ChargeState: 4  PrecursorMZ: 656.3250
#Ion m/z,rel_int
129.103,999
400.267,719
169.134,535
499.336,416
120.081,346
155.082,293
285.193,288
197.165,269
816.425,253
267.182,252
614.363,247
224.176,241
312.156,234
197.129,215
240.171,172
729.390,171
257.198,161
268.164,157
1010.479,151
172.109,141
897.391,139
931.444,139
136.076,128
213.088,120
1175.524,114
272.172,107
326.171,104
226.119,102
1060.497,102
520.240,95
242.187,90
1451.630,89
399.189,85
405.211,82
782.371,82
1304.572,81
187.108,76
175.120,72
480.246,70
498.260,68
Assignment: (+43.01)-KLPVDSVFNKFEDEDSDDVPRK
Confidence: near certain, 99%
Molecular formula: C114H176N30O41
Precursor mass error: +3.8 ppm
Share of listed intensity explained: 74%
Protein: RNA-binding protein 25 (RBM25, P49756)
Residues: 688-709
Taxon: Homo sapiens
Neutral mass: 2621.271 Da
Order taken from the database: P3-K10, P20-K22
Fragment annotation: 400.267 -> y3, 499.336 -> y4, 614.363 -> y5, 729.390 -> y6, 816.425 -> y7, 931.444 -> y8, 1060.497 -> y9, 1175.524 -> y10, 1304.572 -> y11, 1451.630 -> y12, 172.109 -> b1, 285.193 -> b2, 129.103 -> y1-18, 267.182 -> b2-18, 268.164 -> b2-17, 257.198 -> a2, 169.134 -> int PV-28, 187.108 -> int SV, 197.129 -> int PV, 312.156 -> int PVD, 399.189 -> int PVDS, 405.211 -> int KFE, 498.260 -> int PVDSV, 520.240 -> int KFED, 120.081 -> Imm-F

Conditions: The sample originates from Homo sapiens. The sample: strain: HEK293T; material: cells; method: Q Exactive, data-dependent MS/MS. Enzyme used for proteolysis: trypsin. Fragmentation mode: HCD.